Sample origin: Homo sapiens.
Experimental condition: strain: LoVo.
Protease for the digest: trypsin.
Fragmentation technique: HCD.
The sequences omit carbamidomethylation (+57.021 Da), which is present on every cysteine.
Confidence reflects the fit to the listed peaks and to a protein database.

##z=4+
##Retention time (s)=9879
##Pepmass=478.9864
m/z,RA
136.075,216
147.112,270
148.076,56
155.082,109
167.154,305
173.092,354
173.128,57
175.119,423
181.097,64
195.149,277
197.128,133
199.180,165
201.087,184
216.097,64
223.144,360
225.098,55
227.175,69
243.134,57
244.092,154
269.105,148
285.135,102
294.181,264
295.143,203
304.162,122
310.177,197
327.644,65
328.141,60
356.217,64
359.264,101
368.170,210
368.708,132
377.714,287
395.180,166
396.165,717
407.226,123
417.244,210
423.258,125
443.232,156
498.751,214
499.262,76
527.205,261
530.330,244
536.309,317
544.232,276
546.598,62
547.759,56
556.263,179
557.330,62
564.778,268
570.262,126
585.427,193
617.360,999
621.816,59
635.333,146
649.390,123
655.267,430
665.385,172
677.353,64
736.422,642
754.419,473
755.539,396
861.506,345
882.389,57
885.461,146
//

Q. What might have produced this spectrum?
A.
- QFHMQLNEMHSLLER [0.99]

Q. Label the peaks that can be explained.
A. 617.36 = y5 | 396.17 = b3-NH3 | 754.42 = y6 | 655.27 = b5-NH3 | 175.12 = y1 | 377.71 = y6++ | 544.23 = b4 | 564.78 = y9++ | 527.21 = b4-NH3 | 530.33 = y4 | 498.75 = y8-H2O++ | 417.24 = y3 | 556.26 = y9-NH3++ | 395.18 = b3-H2O | 199.18 = internal LL-CO | 443.23 = y7++ | 244.09 = internal NE | 269.11 = internal HM | 885.46 = y7 | 368.71 = y6-H2O++ | 304.16 = y2 | 285.14 = internal FH | 227.18 = internal LL | 327.64 = b5-H2O++ | 356.22 = internal LLE | 216.10 = internal NE-CO | 546.60 = y13+++ | 328.14 = b5-NH3++ | 882.39 = b7-NH3 | 243.13 = internal LE | 225.10 = internal HS

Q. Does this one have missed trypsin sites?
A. No missed sites.

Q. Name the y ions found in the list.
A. y1, y2, y3, y4, y5, y6, y7, y9 and y13.

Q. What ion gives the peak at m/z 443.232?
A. That peak, m/z 443.232, is y7++: the last 7 residues (MHSLLER), charge 2+.